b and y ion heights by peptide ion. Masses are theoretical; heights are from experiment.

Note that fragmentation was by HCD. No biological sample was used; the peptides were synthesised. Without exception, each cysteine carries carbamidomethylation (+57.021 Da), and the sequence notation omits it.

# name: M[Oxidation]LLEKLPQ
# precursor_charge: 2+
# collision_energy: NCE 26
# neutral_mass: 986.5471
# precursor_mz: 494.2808
(147.076,9) y1
(244.129,100) y2
(261.127,39) b2
(357.213,11) y3
(364.221,4) y6^2+
(374.211,30) b3
(485.308,29) y4
(503.253,7) b4
(614.351,40) y5
(631.348,4) b5
(727.435,72) y6
(744.432,40) b6
(840.519,8) y7
(841.485,4) b7

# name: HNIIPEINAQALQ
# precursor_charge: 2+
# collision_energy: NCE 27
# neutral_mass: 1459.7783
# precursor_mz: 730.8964
(147.076,100) y1
(252.109,7) b2
(260.160,36) y2
(331.198,9) y3
(365.193,14) b3
(409.232,6) b7^2+
(466.253,12) b8^2+
(478.277,69) b4
(501.772,30) b9^2+
(530.293,3) y5
(565.801,11) b10^2+
(601.320,49) b11^2+
(657.862,4) b12^2+
(704.373,10) b6
(817.457,17) b7
(931.500,13) b8
(983.516,19) y9
(1002.537,11) b9
(1130.595,8) b10
(1201.632,35) b11
(1314.716,18) b12

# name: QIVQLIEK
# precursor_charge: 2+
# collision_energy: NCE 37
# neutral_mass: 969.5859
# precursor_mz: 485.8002
(147.113,83) y1
(242.150,42) b2
(276.155,90) y2
(341.218,100) b3
(365.229,1) y6^2+
(389.239,68) y3
(469.277,3) b4
(502.324,69) y4
(630.382,43) y5
(695.445,4) b6
(729.451,61) y6
(842.535,5) y7

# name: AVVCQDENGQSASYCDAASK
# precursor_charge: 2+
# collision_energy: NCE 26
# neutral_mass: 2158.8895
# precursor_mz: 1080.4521
(147.113,9) y1
(171.113,26) b2
(234.145,38) y2
(270.181,20) b3
(305.182,36) y3
(376.219,25) y4
(430.212,11) b4
(491.246,23) y5
(558.270,15) b5
(651.277,47) y6
(673.297,15) b6
(802.340,16) b7
(814.340,42) y7
(865.850,10) y16^2+
(901.372,80) y8
(916.383,13) b8
(945.865,69) y17^2+
(972.409,46) y9
(973.404,16) b9
(995.399,39) y18^2+
(1059.441,100) y10
(1101.463,14) b10
(1187.500,16) y11
(1188.495,11) b11
(1244.521,62) y12
(1259.532,4) b12
(1346.564,5) b13
(1358.564,45) y13
(1487.607,27) y14
(1602.634,46) y15
(1730.692,15) y16
(1890.723,15) y17

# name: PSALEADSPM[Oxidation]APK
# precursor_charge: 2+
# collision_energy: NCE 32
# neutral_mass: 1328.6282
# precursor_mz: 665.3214
(147.113,4) y1
(185.092,41) b2
(244.166,40) y2
(256.129,100) b3
(315.203,13) y3
(369.213,31) b4
(462.238,3) y4
(498.256,21) b5
(537.760,2) y10^2+
(559.291,25) y5
(569.293,8) b6
(646.323,41) y6
(684.320,12) b7
(761.350,28) y7
(771.352,4) b8
(832.387,57) y8
(961.430,62) y9
(1015.440,2) b10
(1074.514,25) y10
(1086.477,3) b11
(1145.551,23) y11
(1232.583,22) y12

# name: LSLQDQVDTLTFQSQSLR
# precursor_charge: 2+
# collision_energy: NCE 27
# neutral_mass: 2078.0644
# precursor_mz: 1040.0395
(175.119,12) y1
(201.123,7) b2
(288.203,5) y2
(375.235,15) y3
(442.266,11) b4
(503.294,10) y4
(557.293,17) b5
(590.326,40) y5
(685.352,12) b6
(718.384,33) y6
(784.420,18) b7
(865.453,43) y7
(883.439,10) y15^2+
(899.447,7) b8
(939.981,8) y16^2+
(966.500,83) y8
(983.497,4) y17^2+
(1000.495,8) b9
(1079.584,32) y9
(1113.579,6) b10
(1180.632,35) y10
(1214.626,4) b11
(1295.659,100) y11
(1394.727,46) y12
(1489.753,3) b13
(1522.786,21) y13
(1637.813,31) y14
(1765.871,4) y15

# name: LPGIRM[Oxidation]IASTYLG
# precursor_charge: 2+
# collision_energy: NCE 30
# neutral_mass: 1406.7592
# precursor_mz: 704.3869
(189.123,69) y2
(211.144,14) b2
(268.166,6) b3
(342.697,5) b6^2+
(352.187,10) y3
(434.757,30) b8^2+
(453.234,5) y4
(478.273,18) b9^2+
(528.797,49) b10^2+
(610.329,59) b11^2+
(647.845,10) y12^2+
(666.871,9) b12^2+
(684.386,10) b6
(797.470,12) b7
(868.507,30) b8
(955.539,21) b9
(1027.524,6) y9
(1056.587,70) b10
(1197.630,6) y11
(1219.650,100) b11

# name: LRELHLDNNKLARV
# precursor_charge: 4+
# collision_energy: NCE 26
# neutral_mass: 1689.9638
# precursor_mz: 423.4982
(229.658,13) y4^2+
(270.192,3) b2
(293.705,7) y5^2+
(325.193,35) b5^2+
(345.224,67) y3
(350.727,3) y6^2+
(381.735,4) b6^2+
(393.891,10) y10^3+
(399.235,45) b3
(407.748,14) y7^2+
(411.895,3) b10^3+
(431.586,22) y11^3+
(439.248,33) b7^2+
(449.589,20) b11^3+
(458.309,100) y4
(465.262,19) y8^2+
(496.270,33) b8^2+
(512.319,19) b4
(521.804,46) y9^2+
(525.302,4) b13^3+
(553.291,25) b9^2+
(590.333,26) y10^2+
(617.339,17) b10^2+
(649.378,13) b5

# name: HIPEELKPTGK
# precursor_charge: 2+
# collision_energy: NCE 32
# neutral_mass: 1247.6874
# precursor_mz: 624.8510
(204.134,2) y2
(251.150,88) b2
(305.182,1) y3
(402.235,17) y4
(499.779,7) y9^2+
(530.330,5) y5
(556.322,3) y10^2+
(643.414,4) y6
(772.456,3) y7
(847.467,1) b7
(901.499,2) y8
(998.552,100) y9
(1111.636,2) y10

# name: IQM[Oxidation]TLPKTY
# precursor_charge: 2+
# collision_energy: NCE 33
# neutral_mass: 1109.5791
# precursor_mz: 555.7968
(182.081,18) y1
(242.150,44) b2
(283.129,24) y2
(389.185,6) b3
(411.224,9) y3
(499.255,5) y8^2+
(508.277,100) y4
(603.317,2) b5
(621.361,8) y5
(722.408,14) y6
(869.444,37) y7
(997.502,5) y8

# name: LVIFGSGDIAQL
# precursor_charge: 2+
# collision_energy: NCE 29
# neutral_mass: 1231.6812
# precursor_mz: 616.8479
(132.102,44) y1
(213.160,100) b2
(260.160,51) y2
(326.244,42) b3
(331.198,16) y3
(444.282,5) y4
(473.312,8) b4
(530.334,4) b5
(617.366,48) b6
(674.387,3) b7
(760.384,12) y8
(789.414,85) b8
(902.498,46) b9
(907.452,13) y9
(973.535,17) b10
(1020.536,7) y10

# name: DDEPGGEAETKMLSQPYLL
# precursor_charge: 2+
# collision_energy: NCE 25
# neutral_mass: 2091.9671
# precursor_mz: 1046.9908
(231.061,2) b2
(245.186,10) y2
(360.104,5) b3
(505.302,100) y4
(633.361,7) y5
(700.242,7) b7
(720.393,7) y6
(771.279,5) b8
(794.843,7) b15^2+
(843.370,10) b16^2+
(867.443,59) y16^2+
(900.322,5) b9
(924.901,12) b17^2+
(931.964,2) y17^2+
(964.517,2) y8
(981.443,20) b18^2+
(1001.369,5) b10
(1092.612,5) y9
(1193.660,5) y10
(1260.505,5) b12
(1322.702,2) y11
(1373.589,7) b13
(1393.740,5) y12
(1588.680,5) b15

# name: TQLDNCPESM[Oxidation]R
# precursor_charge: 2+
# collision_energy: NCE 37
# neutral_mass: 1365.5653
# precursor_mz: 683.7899
(175.119,14) y1
(230.114,100) b2
(318.145,3) y5^2+
(322.154,2) y2
(343.198,6) b3
(398.160,2) y6^2+
(409.186,13) y3
(458.225,4) b4
(538.229,5) y4
(635.282,45) y5
(732.298,8) b6
(795.312,9) y6
(909.355,12) y7
(1024.382,14) y8
(1137.466,14) y9

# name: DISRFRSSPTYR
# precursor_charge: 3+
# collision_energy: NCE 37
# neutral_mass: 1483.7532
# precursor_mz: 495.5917
(175.119,100) y1
(229.118,19) b2
(268.645,35) y4^2+
(312.161,4) y5^2+
(338.182,15) y2
(388.214,31) b6^2+
(431.730,8) b7^2+
(433.728,8) y7^2+
(439.230,31) y3
(472.251,12) b4
(475.246,54) b8^2+
(507.262,38) y8^2+
(536.283,92) y4
(574.296,46) b10^2+
(585.312,8) y9^2+
(623.315,31) y5
(628.828,8) y10^2+
(655.828,15) b11^2+
(710.347,38) y6